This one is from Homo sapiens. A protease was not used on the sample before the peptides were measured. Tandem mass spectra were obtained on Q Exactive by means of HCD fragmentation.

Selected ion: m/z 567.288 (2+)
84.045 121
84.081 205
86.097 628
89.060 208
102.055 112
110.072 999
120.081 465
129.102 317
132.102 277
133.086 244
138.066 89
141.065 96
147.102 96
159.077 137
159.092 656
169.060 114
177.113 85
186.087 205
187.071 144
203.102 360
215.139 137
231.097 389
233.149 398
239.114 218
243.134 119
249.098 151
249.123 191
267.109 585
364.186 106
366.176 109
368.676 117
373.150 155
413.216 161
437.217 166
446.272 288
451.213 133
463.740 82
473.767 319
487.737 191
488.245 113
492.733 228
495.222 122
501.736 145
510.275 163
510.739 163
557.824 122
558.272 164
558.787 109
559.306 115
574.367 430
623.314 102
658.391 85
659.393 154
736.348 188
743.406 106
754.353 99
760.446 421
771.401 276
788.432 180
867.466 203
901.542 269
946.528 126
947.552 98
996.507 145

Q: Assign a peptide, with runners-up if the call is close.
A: HEVEKMFTL
Posterior probability: 99%

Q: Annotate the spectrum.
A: 132.102 -> y1 | 233.149 -> y2 | 867.466 -> y7 | 996.507 -> y8 | 267.109 -> b2 | 366.176 -> b3 | 495.222 -> b4 | 623.314 -> b5 | 754.353 -> b6 | 451.213 -> b7(2+) | 501.736 -> b8(2+) | 215.139 -> y2-18 | 249.098 -> b2-18 | 736.348 -> b6-18 | 368.676 -> b6-18(2+) | 492.733 -> b8-18(2+) | 239.114 -> a2 | 249.123 -> int FT | 84.045 -> imm E-18 | 84.081 -> imm K-17 | 86.097 -> imm L/I | 102.055 -> imm E | 110.072 -> imm H | 120.081 -> imm F
Likely co-fragmented peptide: GEWWKARSL, 2+, precursor 566.80. Ions: 187.071 -> b2 | 373.150 -> b3 | 446.272 -> y4 | 574.367 -> y5 | 760.446 -> y6 | 946.528 -> y7